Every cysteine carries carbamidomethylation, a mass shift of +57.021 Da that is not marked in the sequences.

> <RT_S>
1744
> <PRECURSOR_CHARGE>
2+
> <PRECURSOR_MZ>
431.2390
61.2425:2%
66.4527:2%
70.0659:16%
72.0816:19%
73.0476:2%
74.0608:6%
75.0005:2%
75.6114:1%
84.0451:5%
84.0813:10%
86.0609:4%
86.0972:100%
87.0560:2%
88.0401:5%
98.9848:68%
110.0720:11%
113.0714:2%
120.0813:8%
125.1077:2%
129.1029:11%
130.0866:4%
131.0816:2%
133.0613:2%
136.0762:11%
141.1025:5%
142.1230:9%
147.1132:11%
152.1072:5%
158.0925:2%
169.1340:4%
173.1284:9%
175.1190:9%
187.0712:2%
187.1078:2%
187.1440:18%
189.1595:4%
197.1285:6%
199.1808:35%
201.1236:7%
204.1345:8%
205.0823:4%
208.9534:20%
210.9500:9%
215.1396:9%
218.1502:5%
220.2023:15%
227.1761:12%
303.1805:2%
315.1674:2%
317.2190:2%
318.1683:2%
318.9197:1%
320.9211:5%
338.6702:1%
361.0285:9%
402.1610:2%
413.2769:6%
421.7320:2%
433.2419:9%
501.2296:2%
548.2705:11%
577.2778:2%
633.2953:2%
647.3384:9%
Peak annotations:
* 147.1132 = y1+ +K
* 218.1502 = y2+ +A
* 433.2419 = y4+ +TN
* 548.2705 = y5+ +D
* 647.3384 = y6+ +V
* 215.1396 = b2+ +LT
* 129.1029 = y1-H2O+
* 130.0866 = y1-NH3+
* 201.1236 = y2-NH3+
* 315.1674 = y3-NH3+
* 197.1285 = b2-H2O+
* 187.1440 = a2+
* 402.1610 = internal-DTNA
* 72.0816 = immonium V
* 74.0608 = immonium T
* 84.0813 = immonium K-NH3
* 86.0972 = immonium L/I
* 87.0560 = immonium N
* 88.0401 = immonium D
First choice: LTVDTNAK, 99%
Theoretical neutral mass: 860.4603 Da; Precursor error: +3.6 ppm; Intensity explained: 43%; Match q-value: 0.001; Protein: Laminin subunit beta-1 (LanB1, P11046); Organism: Drosophila melanogaster

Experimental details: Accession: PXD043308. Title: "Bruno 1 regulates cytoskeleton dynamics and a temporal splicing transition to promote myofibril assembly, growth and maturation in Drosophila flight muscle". Species of origin: Drosophila melanogaster. The sample was digested using trypsin. The instrument was Q Exactive HF, and the fragmentation method was HCD.